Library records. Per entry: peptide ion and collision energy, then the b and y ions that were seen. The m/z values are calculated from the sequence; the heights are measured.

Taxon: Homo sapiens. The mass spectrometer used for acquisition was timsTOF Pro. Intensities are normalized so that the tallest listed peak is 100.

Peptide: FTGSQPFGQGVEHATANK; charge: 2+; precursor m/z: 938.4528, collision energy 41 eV
249.123 24 b2
261.156 36 y2
306.145 27 b3
332.193 80 y3
393.177 58 b4
433.241 69 y4
504.278 31 y5
521.235 100 b5
618.288 5 b6
641.337 51 y6
765.357 33 b7
770.379 77 y7
822.378 14 b8
869.448 27 y8
926.469 34 y9
950.437 39 b9
1007.458 24 b10
1054.528 13 y10
1106.526 21 b11
1111.549 37 y11
1235.569 17 b12
1258.617 12 y12
1355.670 81 y13
1372.628 19 b13
1443.665 12 b14
1544.713 11 b15
1570.761 13 y15
1615.750 14 b16
1627.782 14 y16

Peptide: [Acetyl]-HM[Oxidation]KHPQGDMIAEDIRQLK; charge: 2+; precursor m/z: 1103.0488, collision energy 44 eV
388.255 92 y3
901.510 44 y7
972.547 96 y8
989.426 100 b8
1085.631 96 y9
1120.466 42 b9
1233.550 37 b10
1304.587 48 b11

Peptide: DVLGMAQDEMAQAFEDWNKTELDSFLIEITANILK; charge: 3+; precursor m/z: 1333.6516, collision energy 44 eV
328.187 49 b3
373.281 60 y3
385.208 46 b4
487.324 35 y4
516.249 39 b5
558.361 37 y5
587.286 24 b6
659.409 55 y6
715.344 40 b7
772.493 38 y7
830.371 61 b8
901.535 65 y8
1014.619 16 y9
1127.703 43 y10
1161.491 55 b11
1205.520 40 b21++
1246.650 12 y21++
1262.062 93 b22++
1274.772 55 y11
1360.587 24 b13
1363.091 38 b24++
1419.732 62 y24++
1436.626 100 b25++
1455.250 82 y25++
1476.831 28 y13
1493.168 11 b26++
1549.710 26 b27++
1585.292 55 y27++
1589.915 11 y14
1614.231 11 b28++
1636.698 27 b15
1642.805 41 y28++
1670.773 63 b29++

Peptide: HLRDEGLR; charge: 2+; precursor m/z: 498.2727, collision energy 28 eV
251.150 24 b2
345.224 56 y3
407.251 13 b3
474.267 50 y4
522.278 55 b4
589.294 27 y5
651.321 100 b5
708.342 74 b6
745.395 28 y6
821.426 67 b7

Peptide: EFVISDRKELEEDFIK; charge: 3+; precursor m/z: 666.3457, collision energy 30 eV
277.118 80 b2
376.187 83 b3
407.265 44 y3
488.267 68 b8++
489.271 31 b4
522.292 35 y4
575.803 100 y9++
576.303 42 b5
609.330 36 b10++
651.335 19 y5
653.854 19 y10++
691.330 27 b6
711.367 81 y11++
754.883 70 y12++
780.377 11 y6
795.886 49 b13++
811.425 68 y13++
860.959 55 y14++
893.461 37 y7
934.494 45 y15++
1150.599 43 y9

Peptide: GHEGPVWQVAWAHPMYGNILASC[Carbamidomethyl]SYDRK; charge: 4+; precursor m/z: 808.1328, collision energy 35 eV
291.156 96 y4++
303.214 24 y2
324.130 57 b3
381.152 45 b4
446.209 42 b8++
478.204 58 b5
493.722 44 y8++
495.743 63 b9++
550.264 43 y9++
577.273 31 b6
581.304 35 y4
663.827 25 y11++
668.336 100 y5
692.338 8 y12++
763.352 17 b7
773.870 8 y13++
828.367 62 y6
887.916 44 y15++
891.411 19 b8
915.399 57 y7
952.438 9 b17++
986.436 30 y8
990.479 57 b9
1009.460 64 b18++
1061.516 34 b10
1066.002 53 b19++
1085.004 43 y18++
1099.520 54 y9
1120.522 56 y19++
1122.544 74 b20++
1158.063 36 b21++
1170.057 19 y20++
1234.086 9 y21++
1247.596 24 b11
1281.594 42 b23++
1318.633 43 b12
1327.126 54 y22++
1383.669 39 y12
1455.692 8 b13

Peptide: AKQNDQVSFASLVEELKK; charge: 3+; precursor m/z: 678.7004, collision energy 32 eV
275.208 57 y2
328.198 47 b3
388.292 23 y3
429.768 34 y7++
436.217 47 b8++
442.241 47 b4
473.284 86 y8++
508.803 100 y9++
509.751 73 b9++
517.334 26 y4
545.270 60 b10++
557.268 43 b5
582.337 74 y10++
588.786 83 b11++
646.377 66 y5
685.326 66 b6
745.445 69 y6
784.395 53 b7
853.952 34 y15++
858.529 52 y7
871.427 42 b8
945.562 48 y8
1016.599 25 y9
1018.495 69 b9
1089.532 26 b10
1163.667 27 y10
1176.564 48 b11
1250.699 32 y11
1289.648 65 b12